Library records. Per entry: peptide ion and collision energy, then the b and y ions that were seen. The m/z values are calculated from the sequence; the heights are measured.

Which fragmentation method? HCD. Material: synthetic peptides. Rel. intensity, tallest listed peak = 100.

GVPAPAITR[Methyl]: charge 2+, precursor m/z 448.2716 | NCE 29
[157.0972,6] b2
[189.1346,3] y1
[254.1499,3] b3
[286.1818,95] y5++
[290.1823,2] y2
[321.7003,5] y6++
[370.2267,33] y7++
[403.2664,6] y3
[474.3035,7] y4
[571.3562,100] y5
[642.3933,13] y6
[739.4461,35] y7

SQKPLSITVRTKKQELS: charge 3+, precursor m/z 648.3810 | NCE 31
[216.0979,28] b2
[219.1339,2] y2
[344.1928,3] b3
[476.2351,2] y4
[651.8906,2] y11++
[695.4066,3] y12++
[734.4539,4] b13++
[751.9487,5] y13++
[798.4832,1] b14++
[800.4750,100] y14++
[855.4935,2] b8
[864.5225,24] y15++
[1189.6899,2] y10

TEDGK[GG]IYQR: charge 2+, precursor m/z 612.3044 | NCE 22
[175.1190,40] y1
[231.0975,50] b2
[303.1775,26] y2
[346.1245,29] b3
[466.2408,74] y3
[497.2592,100] y7++
[561.7805,22] y8++
[579.3250,67] y4
[645.2839,38] b5
[758.3679,56] b6
[821.4628,19] y5
[878.4843,45] y6
[993.5112,95] y7
[1049.4899,25] b8

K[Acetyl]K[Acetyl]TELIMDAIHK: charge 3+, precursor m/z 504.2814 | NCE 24
[147.1128,5] y1
[234.6501,3] y4++
[284.1717,12] y2
[286.1579,1] b4++
[292.1635,3] y5++
[341.2183,10] b2
[342.7000,4] b5++
[357.6838,33] y6++
[397.2558,4] y3
[399.2420,5] b6++
[414.2258,14] y7++
[442.2660,4] b3
[464.7622,2] b7++
[468.2929,13] y4
[470.7679,3] y8++
[522.2757,1] b8++
[535.2892,1] y9++
[571.3086,35] b4
[583.3198,54] y5
[585.8130,8] y10++
[670.8658,3] y11++
[682.8658,5] b11++
[684.3926,96] b5
[714.3604,100] y6
[797.4767,31] b6
[827.4444,12] y7
[940.5284,2] y8
[1043.5442,1] b8

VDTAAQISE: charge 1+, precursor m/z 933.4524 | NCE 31
[148.0604,10] y1
[215.1026,13] b2
[235.0925,34] y2
[316.1503,36] b3
[348.1765,12] y3
[387.1874,32] b4
[458.2245,99] b5
[476.2351,16] y4
[586.2831,100] b6
[699.3672,33] b7